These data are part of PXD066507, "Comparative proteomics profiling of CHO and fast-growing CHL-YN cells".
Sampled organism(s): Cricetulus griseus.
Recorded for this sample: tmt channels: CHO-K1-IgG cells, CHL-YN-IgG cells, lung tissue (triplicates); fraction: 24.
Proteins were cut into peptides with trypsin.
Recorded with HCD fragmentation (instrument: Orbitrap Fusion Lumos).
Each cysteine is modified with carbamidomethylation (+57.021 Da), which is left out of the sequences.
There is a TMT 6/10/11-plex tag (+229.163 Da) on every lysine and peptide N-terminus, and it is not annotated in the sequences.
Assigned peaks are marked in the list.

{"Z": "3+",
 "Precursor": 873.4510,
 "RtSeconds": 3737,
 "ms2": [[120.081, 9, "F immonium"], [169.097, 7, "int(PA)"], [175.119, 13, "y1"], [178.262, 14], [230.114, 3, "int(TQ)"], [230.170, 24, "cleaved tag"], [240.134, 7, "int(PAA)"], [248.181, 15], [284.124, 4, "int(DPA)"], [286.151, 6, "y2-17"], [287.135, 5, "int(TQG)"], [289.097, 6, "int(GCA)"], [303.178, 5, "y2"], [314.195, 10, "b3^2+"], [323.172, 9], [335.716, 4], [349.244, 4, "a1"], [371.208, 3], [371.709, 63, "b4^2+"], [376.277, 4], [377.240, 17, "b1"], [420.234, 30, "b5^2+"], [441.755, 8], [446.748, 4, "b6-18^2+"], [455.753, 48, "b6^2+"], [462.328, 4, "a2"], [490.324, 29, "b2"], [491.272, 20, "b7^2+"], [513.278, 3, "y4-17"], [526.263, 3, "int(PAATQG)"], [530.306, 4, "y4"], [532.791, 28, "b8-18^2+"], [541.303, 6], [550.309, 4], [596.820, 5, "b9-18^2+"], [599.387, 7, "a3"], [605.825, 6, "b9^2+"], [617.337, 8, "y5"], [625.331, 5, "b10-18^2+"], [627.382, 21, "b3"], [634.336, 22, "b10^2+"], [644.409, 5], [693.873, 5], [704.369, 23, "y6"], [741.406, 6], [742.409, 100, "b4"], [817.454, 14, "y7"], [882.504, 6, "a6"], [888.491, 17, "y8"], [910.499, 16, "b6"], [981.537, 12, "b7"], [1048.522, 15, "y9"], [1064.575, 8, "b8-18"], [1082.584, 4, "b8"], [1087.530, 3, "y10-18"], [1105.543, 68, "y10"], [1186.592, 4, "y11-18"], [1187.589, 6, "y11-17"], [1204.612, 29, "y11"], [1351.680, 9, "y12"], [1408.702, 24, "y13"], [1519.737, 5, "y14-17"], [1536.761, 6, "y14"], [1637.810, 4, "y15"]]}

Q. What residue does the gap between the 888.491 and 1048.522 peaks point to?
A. With a residue mass of 160.031, cysteine (C) with carbamidomethylation matches the gap of 160.031.

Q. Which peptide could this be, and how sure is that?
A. FLHDPAATQGFVGCALSSNIQR
ID confidence: near certain
Close rivals: none close

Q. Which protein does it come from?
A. Methanethiol oxidase (H671_1g1427, A0A2Z6L8N0), residues 359 to 380; it is shared, with other genes numbering 1.